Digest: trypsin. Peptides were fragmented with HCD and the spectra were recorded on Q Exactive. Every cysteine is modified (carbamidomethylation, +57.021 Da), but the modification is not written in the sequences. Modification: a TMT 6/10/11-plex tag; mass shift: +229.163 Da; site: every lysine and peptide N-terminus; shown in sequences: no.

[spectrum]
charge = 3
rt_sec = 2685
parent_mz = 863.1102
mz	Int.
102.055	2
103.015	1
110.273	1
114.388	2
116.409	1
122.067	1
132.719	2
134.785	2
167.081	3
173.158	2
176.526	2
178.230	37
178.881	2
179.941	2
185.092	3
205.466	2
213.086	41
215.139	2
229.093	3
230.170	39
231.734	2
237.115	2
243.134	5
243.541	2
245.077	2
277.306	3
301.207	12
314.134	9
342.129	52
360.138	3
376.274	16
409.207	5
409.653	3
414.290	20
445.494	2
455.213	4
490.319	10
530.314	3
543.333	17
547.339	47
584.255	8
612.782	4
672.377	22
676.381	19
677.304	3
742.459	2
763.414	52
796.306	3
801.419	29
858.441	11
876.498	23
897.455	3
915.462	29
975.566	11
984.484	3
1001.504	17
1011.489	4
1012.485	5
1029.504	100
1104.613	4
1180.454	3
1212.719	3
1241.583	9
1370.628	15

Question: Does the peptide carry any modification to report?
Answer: No, none.

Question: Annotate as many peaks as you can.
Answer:
376.274  y1 +K
490.319  y2 +N
547.339  y3 +G
676.381  y4 +E
763.414  y5 +S
876.498  y6 +I
975.566  y7 +V
1104.613  y8 +E
301.207  b1 +A
414.290  b2 +I
543.333  b3 +E
672.377  b4 +E
801.419  b5 +E
858.441  b6 +G
915.462  b7 +G
1029.504  b8 +N
1241.583  b10 +PD
1370.628  b11 +E
530.314  y3-NH3
897.455  b7-H2O
1011.489  b8-H2O
1012.485  b8-NH3
1001.504  a8
185.092  internal-PD-CO
213.086  internal-PD
215.139  internal-IE-CO
229.093  internal-GGN
243.134  internal-IE
245.077  internal-DE
342.129  internal-PDE
455.213  internal-PDEI
584.255  internal-PDEIE
102.055  immonium E
230.170  cleaved tag

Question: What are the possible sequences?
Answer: AIEEEGGNPDEIEVISEGNK
Assignment confidence: 99%

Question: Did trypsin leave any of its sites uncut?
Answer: No missed cleavages.